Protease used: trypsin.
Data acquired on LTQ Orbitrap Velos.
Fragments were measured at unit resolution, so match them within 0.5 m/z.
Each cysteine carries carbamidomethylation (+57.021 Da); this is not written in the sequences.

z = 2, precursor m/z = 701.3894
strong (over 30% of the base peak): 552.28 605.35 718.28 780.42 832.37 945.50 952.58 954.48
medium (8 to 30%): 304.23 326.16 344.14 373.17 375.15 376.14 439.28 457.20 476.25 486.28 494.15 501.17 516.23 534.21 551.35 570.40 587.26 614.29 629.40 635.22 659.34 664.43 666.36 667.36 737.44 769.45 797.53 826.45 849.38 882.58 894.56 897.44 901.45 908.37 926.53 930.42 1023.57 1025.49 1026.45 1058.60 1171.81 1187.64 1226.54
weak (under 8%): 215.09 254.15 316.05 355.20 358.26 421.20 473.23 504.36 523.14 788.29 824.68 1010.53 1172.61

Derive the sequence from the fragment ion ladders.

The precursor's neutral mass is 1400.764 Da, given m/z 701.3894 and charge 2+.

y ladder, starting at 19.018 for water plus a proton, read from the C-terminus:
y2 304.23: +285.21 = a mass that would fit E + R, or V + W
y3 375.15: +70.92 = A
y4 476.25: +101.10 = T
y5 605.35: +129.10 = E
y6 718.28: +112.93 = L/I
y7 832.37: +114.09 = N
y8 945.50: +113.13 = L/I
y9 1058.60: +113.10 = L/I
y10 1187.64: +129.04 = E
From the last y ion to the intact peptide (MH+): 214.13 = a mass that would fit D + V, or L/I + T

Start at 1.007 (a proton) and follow the b series from the N-terminus:
b2 215.09: +214.08 = a mass that would fit D + V, or L/I + T
b3 344.14: +129.05 = E
b4 457.20: +113.06 = L/I
b5 570.40: +113.20 = L/I
b7 797.53: +227.13 = a mass that would fit A + R, or K/Q + V, or L/I + N
b8 926.53: +129.00 = E

Combined: [214.08 Da]ELLNLETA[285.21 Da]. These steps give only the mass of each gap. L is written for L/I.

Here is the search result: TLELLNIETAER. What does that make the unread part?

Gap 214.08 -> TL (214.132)
Gap 285.21 -> ER (285.144)
The peptide's calculated mass is 1400.751 Da.

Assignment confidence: very strong
Interpreted peaks:
832.37 y7
605.35 y5
552.28 b5-H2O
718.28 y6
945.50 y8
780.42 b7-NH3
769.45 a7
476.25 y4
457.20 b4
1058.60 y9
667.36 b6-NH3
797.53 b7
1187.64 y10
570.40 b5
304.23 y2
375.15 y3
344.14 b3
439.28 b4-H2O
326.16 b3-H2O
926.53 b8
587.26 y5-H2O
666.36 b6-H2O
358.26 y3-NH3
215.09 b2
316.05 a3
1010.53 b9-NH3
473.23 y8++